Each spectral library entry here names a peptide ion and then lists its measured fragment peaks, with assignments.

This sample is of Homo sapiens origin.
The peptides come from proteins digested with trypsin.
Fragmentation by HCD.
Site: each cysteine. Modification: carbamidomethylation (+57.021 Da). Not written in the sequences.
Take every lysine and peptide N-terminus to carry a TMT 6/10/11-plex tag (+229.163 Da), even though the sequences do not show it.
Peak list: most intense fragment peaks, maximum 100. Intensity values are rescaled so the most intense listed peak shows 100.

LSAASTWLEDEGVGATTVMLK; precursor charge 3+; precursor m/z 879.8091
- 102.055 9% "imm. E"
- 115.443 7%
- 120.081 15%
- 136.076 13%
- 156.816 7%
- 159.092 90% "imm. W"
- 173.092 10% "internal AT"
- 219.052 8%
- 219.058 37%
- 219.063 11%
- 230.170 69% "whole tag"
- 243.134 11% "internal LE"
- 245.077 11% "internal ED"
- 248.181 29%
- 284.087 7%
- 343.255 12% "b1"
- 376.276 100% "y1"
- 430.286 24% "b2"
- 489.360 63% "y2"
- 501.324 9% "b3"
- 572.361 9% "b4"
- 620.401 67% "y3"
- 659.392 28% "b5"
- 669.204 8%
- 719.469 13% "y4"
- 742.429 28% "b6-H2O"
- 760.441 63% "b6"
- 821.522 10%
- 870.524 10%
- 921.561 13% "y6"
- 928.510 14% "b7-H2O"
- 946.520 60% "b7"
- 1049.620 26% "y8"
- 1059.603 12% "b8"
- 1304.671 11%
- 1579.106 10%
- 1741.367 11%
Estimated confidence: 90%

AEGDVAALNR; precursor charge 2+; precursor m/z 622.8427
- 101.072 5%
- 102.056 7% "imm. E"
- 110.072 10%
- 112.051 3%
- 112.087 8% "imm. R-NH3"
- 115.087 4%
- 116.071 4%
- 120.081 2%
- 136.062 3%
- 136.076 7%
- 156.123 2%
- 157.072 2%
- 157.109 2% "y1-H2O"
- 157.134 2%
- 158.093 9% "y1-NH3"
- 159.133 2%
- 171.113 3%
- 173.150 7%
- 175.119 37% "y1"
- 175.157 4%
- 176.160 9%
- 185.129 2%
- 186.153 4%
- 188.160 8%
- 212.103 2%
- 230.170 100% "whole tag"
- 242.150 2% "internal VAA"
- 247.178 2%
- 248.181 37%
- 255.109 3%
- 272.135 10% "y2-NH3"
- 273.213 6% "a1"
- 288.204 3%
- 289.162 2% "y2"
- 301.208 9% "b1"
- 315.259 5%
- 320.161 5%
- 339.235 6%
- 343.255 6%
- 358.229 4%
- 367.229 14%
- 368.193 2%
- 376.276 18%
- 384.256 2%
- 385.220 3% "y3-NH3"
- 386.706 3%
- 391.198 2%
- 400.276 3%
- 402.255 2% "a2"
- 430.250 5% "b2"
- 463.308 2%
- 467.294 3%
- 473.257 2%
- 473.284 2% "y4"
- 473.329 2%
- 475.344 3%
- 487.272 2% "b3"
- 495.288 15%
- 500.340 2%
- 504.335 3%
- 524.315 2%
- 528.335 4%
- 544.320 3% "y5"
- 546.382 2%
- 552.310 14%
- 591.326 3%
- 591.369 2%
- 602.299 21% "b4"
- 614.335 2% "prec-NH3²⁺"
- 614.831 4%
- 642.377 3%
- 643.389 14% "y6"
- 659.348 3%
- 660.424 2%
- 700.383 2%
- 701.367 14% "b5"
- 713.450 2%
- 717.447 3%
- 741.445 2%
- 771.419 2%
- 772.404 12% "b6"
- 815.438 5% "y8"
- 843.442 11% "b7"
- 844.444 12%
- 902.529 3%
- 944.479 2% "y9"
- 945.481 3%
- 956.522 2% "b8"
- 957.529 3%
- 1015.519 3%
- 1016.522 3%
- 1070.528 2%
- 1072.536 2%
- 1073.543 3%
- 1086.553 4%
- 1086.646 2%
- 1087.556 13%
- 1087.644 7%
- 1090.565 14%
- 1090.654 5%
Estimated confidence: 99%

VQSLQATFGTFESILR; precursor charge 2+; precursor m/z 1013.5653
- 101.072 7% "imm. Q"
- 102.056 2% "imm. E"
- 110.072 14%
- 112.087 6% "imm. R-NH3"
- 115.087 3%
- 116.071 2%
- 120.081 31% "imm. F"
- 133.043 4%
- 136.076 9%
- 138.055 2%
- 158.093 7% "y1-NH3"
- 159.092 7%
- 173.129 4%
- 173.150 2%
- 175.119 38% "y1"
- 175.157 4%
- 176.160 4%
- 183.150 4%
- 186.153 2%
- 188.160 10%
- 201.124 6%
- 216.098 4%
- 217.082 2%
- 217.134 2%
- 219.658 4%
- 226.119 4%
- 228.134 3%
- 229.167 4%
- 230.170 100% "whole tag"
- 248.181 38%
- 249.124 5%
- 271.177 6% "y2-NH3"
- 283.140 3%
- 288.135 2%
- 288.203 6% "y2"
- 301.244 29% "a1"
- 329.239 37% "b1"
- 376.276 13%
- 429.303 5% "a2"
- 433.298 3%
- 444.266 2%
- 457.297 33% "b2"
- 473.329 2%
- 488.320 17% "y4"
- 516.334 7% "a3"
- 539.277 7%
- 544.331 21% "b3"
- 589.802 5%
- 616.316 2%
- 629.419 6% "a4"
- 649.339 4%
- 656.419 5%
- 657.413 14% "b4"
- 663.337 5%
- 674.441 5%
- 715.385 4%
- 719.878 3%
- 727.455 9%
- 757.478 5% "a5"
- 775.488 2%
- 785.472 15% "b5"
- 812.909 26%
- 856.508 11% "b6"
- 869.453 6%
- 922.499 5% "y8"
- 957.558 8% "b7"
- 992.053 3%
- 996.546 2%
- 1005.060 7%
- 1005.553 11%
- 1069.564 2% "y9"
- 1069.616 3%
- 1070.571 6%
- 1105.625 6%
- 1170.618 5% "y10"
- 1171.615 8%
- 1204.692 4%
- 1241.654 8% "y11"
- 1242.657 8% "y11 isotope"
- 1262.699 4% "b10"
- 1346.661 2%
- 1352.699 4%
- 1353.690 4%
- 1369.711 5% "y12"
- 1370.717 10%
- 1482.797 4% "y13"
- 1483.797 7% "y13 isotope"
- 1539.811 4%
- 1569.825 7% "y14"
- 1570.834 17%
- 1680.876 4%
- 1681.862 5%
- 1697.890 6% "y15"
- 1698.892 23%
- 1796.953 2%
- 1797.957 7%
- 1824.967 2%
- 1852.976 5%
- 1868.998 13%
- 1869.999 26%
Estimated confidence: 99%

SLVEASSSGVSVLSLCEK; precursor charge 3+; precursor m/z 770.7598
- 101.072 8%
- 102.056 14% "imm. E"
- 104.053 16%
- 110.072 11%
- 120.081 30%
- 133.043 12% "imm. C(cam)"
- 136.076 8%
- 155.082 5%
- 157.061 9%
- 157.097 4% "internal GV"
- 158.093 5%
- 159.113 16% "internal VS-CO"
- 169.097 6% "internal VS-H2O"
- 173.129 12% "internal LS-CO"
- 173.150 4%
- 175.119 13%
- 187.108 21% "internal VS"
- 199.108 6%
- 201.087 5% "internal EA"
- 201.124 10% "internal LS"
- 214.082 7%
- 226.082 7%
- 226.119 13% "internal SGV-H2O"
- 230.170 85% "whole tag"
- 244.093 5%
- 244.129 11% "internal SGV"
- 248.181 43%
- 268.166 16%
- 278.150 5%
- 282.181 5%
- 283.104 7%
- 296.161 8%
- 301.115 6%
- 313.151 9%
- 333.179 8% "y3²⁺"
- 343.254 6%
- 365.221 32%
- 365.239 11%
- 376.276 100% "y1"
- 395.229 5%
- 399.732 21%
- 408.737 23%
- 430.287 15% "b2"
- 434.243 15%
- 443.248 18%
- 447.313 8%
- 474.295 8%
- 477.759 22%
- 486.764 12%
- 487.308 9% "y2-H2O"
- 504.334 12%
- 504.770 7%
- 505.319 52% "y2"
- 506.271 14%
- 515.275 21%
- 525.268 5%
- 529.356 33% "b3"
- 530.278 21%
- 560.398 6%
- 590.314 9%
- 602.353 9%
- 608.325 5%
- 615.366 5%
- 632.393 9%
- 647.339 5% "y3-H2O"
- 658.398 58% "b4"
- 659.374 9%
- 665.349 99% "y3"
- 703.431 10%
- 729.435 61% "b5"
- 778.432 39% "y4"
- 788.470 5% "a6"
- 798.456 14% "b6-H2O"
- 802.430 7%
- 806.443 14%
- 816.467 42% "b6"
- 819.455 5%
- 832.471 8%
- 847.453 6% "y5-H2O"
- 853.499 5%
- 865.466 87% "y5"
- 885.488 14% "b7-H2O"
- 886.523 12%
- 903.499 23% "b7"
- 930.490 12%
- 972.521 12% "b8-H2O"
- 978.550 42% "y6"
- 990.533 16% "b8"
- 1012.698 12%
- 1029.544 14% "b9-H2O"
- 1047.553 46% "b9"
- 1076.599 5%
- 1077.617 6% "y7"
- 1146.619 14% "b10"
- 1164.558 21%
- 1164.651 14% "y8"
- 1215.645 23% "b11-H2O"
- 1233.650 7% "b11"
- 1234.652 8% "b11 isotope"
- 1366.630 6%
Estimated confidence: 99%

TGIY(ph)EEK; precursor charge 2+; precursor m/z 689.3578
- 102.055 3% "imm. E"
- 110.072 1%
- 112.087 2%
- 116.071 1%
- 136.062 2%
- 142.086 2%
- 143.070 2%
- 147.102 3%
- 152.057 3%
- 155.070 1%
- 155.126 1%
- 156.123 2%
- 158.092 2%
- 159.133 2%
- 167.082 1%
- 173.150 12%
- 175.119 9%
- 175.156 5%
- 176.160 7%
- 184.108 1%
- 186.153 2%
- 188.160 3%
- 199.071 3%
- 212.103 8%
- 216.042 3% "imm. Y(ph)"
- 216.098 5%
- 230.170 45% "whole tag"
- 248.181 6%
- 262.151 3%
- 287.191 3%
- 303.223 5% "a1"
- 311.171 2%
- 313.207 2%
- 313.244 2%
- 331.173 2%
- 331.217 11% "b1"
- 373.052 1%
- 376.275 14% "y1"
- 385.052 1%
- 388.239 7% "b2"
- 403.063 1%
- 405.062 1%
- 414.142 1% "internal GIY(ph)"
- 473.329 5% "a3"
- 501.323 7% "b3"
- 505.318 8% "y2"
- 626.370 4%
- 627.362 2%
- 631.365 2%
- 634.361 5% "y3"
- 640.323 5%
- 640.368 21% "prec-H3PO4²⁺"
- 649.328 18%
- 649.373 100%
- 664.387 2%
- 666.353 3%
- 667.345 2%
- 671.347 2%
- 680.305 4%
- 680.351 16% "prec-H2O²⁺"
- 717.343 2%
- 744.354 3% "b4"
- 793.428 3%
- 797.425 3%
- 806.291 2%
- 845.400 1% "a5"
- 873.395 4% "b5"
- 877.391 6% "y4"
- 922.471 3%
- 961.379 2%
- 967.529 3%
- 974.442 2% "a6"
- 990.475 3% "y5"
- 1002.438 5% "b6"
- 1019.464 1%
- 1020.447 3%
- 1047.496 9% "y6"
- 1050.566 1%
- 1068.575 2%
- 1107.590 1%
- 1116.453 1%
- 1121.600 1%
- 1122.597 1%
- 1124.609 2%
- 1125.604 3%
- 1139.614 3%
- 1140.614 4%
- 1142.529 1%
- 1142.624 4%
- 1143.526 1%
- 1148.540 5%
- 1184.544 2%
- 1187.553 3%
- 1202.554 4%
- 1205.563 4%
- 1219.483 2%
- 1219.577 6%
- 1220.579 7%
- 1222.493 2%
- 1222.588 7%
Estimated confidence: 99%

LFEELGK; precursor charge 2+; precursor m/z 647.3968
- 101.072 3%
- 102.056 5% "imm. E"
- 104.053 2%
- 110.072 35%
- 120.081 21% "imm. F"
- 133.043 3%
- 136.076 9%
- 143.118 6%
- 155.082 2%
- 155.126 1%
- 157.133 1%
- 158.093 2%
- 159.092 5%
- 159.133 2%
- 173.129 2%
- 173.150 5%
- 175.119 9%
- 175.156 5%
- 183.149 5%
- 186.153 2%
- 188.160 8%
- 197.129 1%
- 211.144 2%
- 219.487 2%
- 225.098 3%
- 229.167 3%
- 230.170 100% "whole tag"
- 248.181 30%
- 253.093 7%
- 268.165 1%
- 273.213 4%
- 277.119 2%
- 301.208 7%
- 312.178 2%
- 313.244 2%
- 315.260 16% "a1"
- 329.239 2%
- 343.255 22% "b1"
- 345.197 6%
- 359.212 1%
- 365.238 1%
- 368.120 3%
- 376.276 33% "y1"
- 400.276 2%
- 406.160 2% "internal FEE"
- 414.291 3%
- 416.271 2% "y2-NH3"
- 433.298 17% "y2"
- 444.266 6%
- 447.313 3%
- 462.328 2% "a2"
- 473.329 2%
- 475.344 2%
- 489.360 1%
- 490.324 8% "b2"
- 491.303 14%
- 515.304 10%
- 543.335 5%
- 546.382 12% "y3"
- 554.185 2%
- 580.366 4%
- 591.371 3% "a3"
- 604.387 1%
- 614.371 5%
- 619.366 10% "b3"
- 626.380 2%
- 634.376 2%
- 638.388 2% "prec-H2O²⁺"
- 642.403 1%
- 651.318 1%
- 661.409 10%
- 662.372 7%
- 675.424 9% "y4"
- 679.433 2%
- 685.444 2%
- 689.311 1%
- 713.439 3%
- 720.413 3% "a4"
- 740.248 4%
- 743.854 2%
- 745.408 4%
- 748.408 16% "b4"
- 750.471 2%
- 763.419 5%
- 794.406 2%
- 801.369 9%
- 804.467 8% "y5"
- 813.465 1%
- 833.494 2% "a5"
- 861.489 6% "b5"
- 871.544 4%
- 880.514 2%
- 918.511 3% "b6"
- 936.524 3%
- 951.535 16% "y6"
- 993.601 2%
- 1064.618 6%
- 1118.633 2%
- 1135.658 8%
- 1136.658 23%
Estimated confidence: 99%